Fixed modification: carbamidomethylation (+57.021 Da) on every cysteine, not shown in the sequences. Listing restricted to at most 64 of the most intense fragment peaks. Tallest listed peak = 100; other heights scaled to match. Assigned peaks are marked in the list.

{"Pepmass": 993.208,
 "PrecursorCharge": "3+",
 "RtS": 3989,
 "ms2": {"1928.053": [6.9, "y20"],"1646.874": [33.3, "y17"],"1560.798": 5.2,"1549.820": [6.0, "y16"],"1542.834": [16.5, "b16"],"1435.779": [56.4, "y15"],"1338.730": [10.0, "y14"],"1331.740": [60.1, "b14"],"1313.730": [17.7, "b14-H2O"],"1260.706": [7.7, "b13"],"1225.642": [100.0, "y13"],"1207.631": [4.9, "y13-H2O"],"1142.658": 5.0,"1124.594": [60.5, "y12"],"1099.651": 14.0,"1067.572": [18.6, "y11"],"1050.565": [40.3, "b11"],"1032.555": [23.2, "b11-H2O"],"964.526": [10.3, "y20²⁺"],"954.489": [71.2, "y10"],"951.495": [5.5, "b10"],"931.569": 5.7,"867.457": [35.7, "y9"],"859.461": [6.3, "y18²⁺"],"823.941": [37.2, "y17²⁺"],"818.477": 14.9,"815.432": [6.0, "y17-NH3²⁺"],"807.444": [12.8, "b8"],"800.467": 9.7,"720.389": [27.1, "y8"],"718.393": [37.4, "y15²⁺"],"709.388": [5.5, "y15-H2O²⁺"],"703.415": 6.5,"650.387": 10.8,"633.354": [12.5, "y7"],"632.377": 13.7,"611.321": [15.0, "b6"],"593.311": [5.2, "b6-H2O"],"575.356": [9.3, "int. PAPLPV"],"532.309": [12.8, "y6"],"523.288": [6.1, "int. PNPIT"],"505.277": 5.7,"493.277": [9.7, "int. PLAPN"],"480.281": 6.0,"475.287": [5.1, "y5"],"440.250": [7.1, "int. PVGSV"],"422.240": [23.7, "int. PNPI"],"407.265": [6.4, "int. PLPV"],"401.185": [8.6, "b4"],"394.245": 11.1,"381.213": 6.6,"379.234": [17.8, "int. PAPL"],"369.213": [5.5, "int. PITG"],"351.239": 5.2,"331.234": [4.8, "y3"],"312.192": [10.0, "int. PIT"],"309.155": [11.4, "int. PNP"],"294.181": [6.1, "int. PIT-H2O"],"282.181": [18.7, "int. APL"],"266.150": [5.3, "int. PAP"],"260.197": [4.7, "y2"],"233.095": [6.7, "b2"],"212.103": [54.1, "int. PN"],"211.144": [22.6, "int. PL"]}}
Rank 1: MTPAPLPVGSVPLAPNPITGLSFSTGGSAIK (prob. 99%)
Elemental formula: C135H221N33O40S
Backbone bonds with an ion: 22 of 30
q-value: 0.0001
From protein: Slr1406 protein (slr1406, P73592)
Protein positions: 114-144
Taxon: Synechocystis sp.

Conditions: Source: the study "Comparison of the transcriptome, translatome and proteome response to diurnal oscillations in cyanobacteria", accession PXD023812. The analysed material came from Synechocystis sp. PCC 6803 substr. GT-I. The sample: strain: PCC 6803 substrain GT-I; material: cells; medium: BG-11; setting: turbidostat photobioreactor, artificial day-night light regime, 7% CO2. Digestion of the proteins employed trypsin. Setup: Q Exactive HF, HCD.